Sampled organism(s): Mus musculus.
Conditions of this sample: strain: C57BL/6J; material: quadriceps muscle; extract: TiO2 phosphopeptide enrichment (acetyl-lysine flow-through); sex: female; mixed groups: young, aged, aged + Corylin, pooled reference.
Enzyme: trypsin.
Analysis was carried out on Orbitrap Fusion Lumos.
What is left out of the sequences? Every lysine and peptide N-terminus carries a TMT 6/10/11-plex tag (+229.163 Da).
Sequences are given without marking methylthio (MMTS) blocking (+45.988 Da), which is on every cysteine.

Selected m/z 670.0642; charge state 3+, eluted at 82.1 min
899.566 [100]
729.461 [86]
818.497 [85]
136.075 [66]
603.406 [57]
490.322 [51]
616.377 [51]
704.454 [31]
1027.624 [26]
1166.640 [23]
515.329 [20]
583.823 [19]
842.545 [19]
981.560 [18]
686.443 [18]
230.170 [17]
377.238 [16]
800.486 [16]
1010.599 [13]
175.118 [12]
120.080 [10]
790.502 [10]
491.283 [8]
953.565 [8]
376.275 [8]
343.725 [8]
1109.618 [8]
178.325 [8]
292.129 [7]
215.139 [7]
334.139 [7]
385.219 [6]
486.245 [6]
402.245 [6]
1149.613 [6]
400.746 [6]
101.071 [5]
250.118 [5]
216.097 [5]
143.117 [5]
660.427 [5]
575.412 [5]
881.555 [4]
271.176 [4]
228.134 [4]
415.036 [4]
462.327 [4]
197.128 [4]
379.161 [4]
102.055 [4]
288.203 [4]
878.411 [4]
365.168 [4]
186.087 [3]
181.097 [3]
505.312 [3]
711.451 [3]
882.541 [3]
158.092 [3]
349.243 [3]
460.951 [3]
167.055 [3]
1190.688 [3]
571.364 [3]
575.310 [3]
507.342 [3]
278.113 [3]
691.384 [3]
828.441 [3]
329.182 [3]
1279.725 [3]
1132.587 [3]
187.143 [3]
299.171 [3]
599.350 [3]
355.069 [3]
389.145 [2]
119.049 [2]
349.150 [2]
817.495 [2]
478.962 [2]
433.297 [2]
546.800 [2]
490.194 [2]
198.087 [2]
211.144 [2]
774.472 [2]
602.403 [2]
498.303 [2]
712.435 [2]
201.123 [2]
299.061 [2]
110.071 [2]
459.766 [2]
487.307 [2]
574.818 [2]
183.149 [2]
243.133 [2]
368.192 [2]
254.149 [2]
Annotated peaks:
y1 +R	175.118
y2 +I	288.203
y3 +N	402.245
y4 +L	515.329
y5 +T	616.377
y6 +L	729.461
y7 +I	842.545
y8 +G	899.566
y9 +Q	1027.624
y10 +Y	1190.688
b1 +F	377.238
b2 +L	490.322
b3 +I	603.406
b4 +T	704.454
b5 +N	818.497
b6 +Y	981.560
b7 +Q	1109.618
b8 +G	1166.640
b9 +I	1279.725
y1-NH3	158.092
y2-NH3	271.176
y3-NH3	385.219
y4-NH3	498.303
y5-NH3	599.350
y6-H2O	711.451
y6-NH3	712.435
y8-H2O	881.555
y8-NH3	882.541
y9-NH3	1010.599
y9-H2O++	505.312
b4-H2O	686.443
b5-H2O	800.486
b8-NH3	1149.613
a1	349.243
a2	462.327
a3	575.412
a5	790.502
a6	953.565
internal-QG	186.087
internal-IT-CO	187.143
internal-IT-H2O	197.128
internal-TN-H2O	198.087
internal-IT	215.139
internal-TN	216.097
internal-LN	228.134
internal-NY-CO	250.118
internal-NY	278.113
internal-YQ	292.129
internal-QGI	299.171
internal-ITN	329.182
internal-YQG	349.150
internal-TNY	379.161
immonium Q	101.071
immonium F	120.080
immonium Y	136.075
whole tag	230.170
Match: FLITNYQGILTLNIR
ID confidence: 0.99
Mods: only the fixed ones; Molecular formula: C91[13C]4H155N22[15N]O24; Monoisotopic mass: 2007.1720 Da; Mass error: -0.6 ppm; Cleavages seen: 14 of 14; Species: Mus musculus; Measured neutral mass: 2007.171 Da